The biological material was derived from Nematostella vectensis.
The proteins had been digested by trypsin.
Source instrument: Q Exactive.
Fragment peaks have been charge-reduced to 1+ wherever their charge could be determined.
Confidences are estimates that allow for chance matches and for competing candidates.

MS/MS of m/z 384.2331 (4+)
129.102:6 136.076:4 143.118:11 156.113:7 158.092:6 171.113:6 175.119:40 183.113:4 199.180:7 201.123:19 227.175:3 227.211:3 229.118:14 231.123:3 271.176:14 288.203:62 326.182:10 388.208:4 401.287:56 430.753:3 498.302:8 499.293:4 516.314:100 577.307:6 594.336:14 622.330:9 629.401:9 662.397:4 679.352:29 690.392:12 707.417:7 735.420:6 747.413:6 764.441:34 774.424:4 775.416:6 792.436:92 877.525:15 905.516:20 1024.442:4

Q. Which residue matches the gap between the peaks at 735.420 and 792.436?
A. A difference of 57.016 is observed; it matches glycine (G), residue mass 57.021.

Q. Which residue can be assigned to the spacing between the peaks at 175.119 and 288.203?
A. The distance between the peaks is 113.084, which fits the residue mass of leucine or isoleucine (L/I), 113.084.

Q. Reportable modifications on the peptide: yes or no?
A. No, none.

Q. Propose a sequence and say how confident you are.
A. KHENIIGILDIIR
Certainty: 0.99
Competing matches: none

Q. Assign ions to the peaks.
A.
516.31 y4
792.44 b7
288.20 y2
401.29 y3
175.12 y1
764.44 a7
905.52 b8
201.12 int(LD-CO)
877.53 a8
229.12 int(LD)
271.18 y2-NH3
594.34 a5
143.12 int(IG-CO)
629.40 y5
622.33 b5
498.30 y4-H2O
707.42 a6
199.18 int(II-CO)
158.09 y1-NH3
735.42 b6
775.42 b7-NH3
171.11 int(IG)
774.42 b7-H2O
388.21 b7-NH3(2+)
499.29 y4-NH3
227.18 int(II)

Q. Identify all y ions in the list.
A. y1, y2, y3, y4 and y5.

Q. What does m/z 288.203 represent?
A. The annotation at m/z 288.203 is y2, which stands for the last 2 residues (IR), charge 1+.

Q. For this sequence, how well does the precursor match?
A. By calculation the m/z is 384.2332, which means an error of -0.4 ppm.